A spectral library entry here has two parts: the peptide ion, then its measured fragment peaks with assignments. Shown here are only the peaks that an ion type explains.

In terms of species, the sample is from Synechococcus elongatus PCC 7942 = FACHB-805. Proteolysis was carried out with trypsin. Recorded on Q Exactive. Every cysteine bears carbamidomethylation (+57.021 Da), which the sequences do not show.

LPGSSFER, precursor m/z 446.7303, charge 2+
102.055	3	imm. E
120.081	14	imm. F
127.087	9	PG-28 internal
155.081	23	PG internal
158.092	11	y1-17
175.119	45	y1
183.149	13	a2
211.144	5	b2
242.113	3	PGS internal
381.181	8	y7-18^2
390.187	45	y7^2
451.229	6	y3
538.263	11	y4
625.293	30	y5
664.301	6	y6-18
682.315	100	y6
762.346	4	y7-17
779.366	35	y7
How sure: very strong